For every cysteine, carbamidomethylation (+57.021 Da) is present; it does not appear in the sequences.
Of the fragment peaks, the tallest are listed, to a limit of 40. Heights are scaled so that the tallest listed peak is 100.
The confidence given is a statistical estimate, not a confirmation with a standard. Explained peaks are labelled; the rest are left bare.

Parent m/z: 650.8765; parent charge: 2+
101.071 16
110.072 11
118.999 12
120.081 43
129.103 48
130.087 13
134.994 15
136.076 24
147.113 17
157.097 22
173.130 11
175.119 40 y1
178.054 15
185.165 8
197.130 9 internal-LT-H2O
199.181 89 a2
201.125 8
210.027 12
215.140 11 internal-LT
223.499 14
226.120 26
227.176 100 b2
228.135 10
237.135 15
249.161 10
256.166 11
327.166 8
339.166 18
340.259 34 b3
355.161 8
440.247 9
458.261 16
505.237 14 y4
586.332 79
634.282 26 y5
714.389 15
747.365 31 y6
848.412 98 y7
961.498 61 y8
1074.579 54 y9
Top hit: LLLLTLENSER (prob. 0.99)
Modified residues: none | Elemental formula: C57H101N15O19 | Calculated monoisotopic mass: 1299.7398 Da | Error: -1.1 ppm | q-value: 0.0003 | Species: Saccharomyces cerevisiae | Measured neutral mass: 1299.738 Da | Order taken from the database: N8-E10

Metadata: Species listed for the study: Chlamydomonas reinhardtii and Saccharomyces cerevisiae. The study asks how the ER membrane protein Ema19 affects the fate of mitochondrial precursor proteins that fail to be imported in yeast. Conditions of this sample: material: cell lysate; medium: full medium with 2% glucose; extract: GFP-Trap co-immunoprecipitation, on-bead tryptic digest. The digest was prepared with trypsin. Data were collected on Q Exactive HF. Fragments with a clear isotope pattern were recalculated as singly charged ions.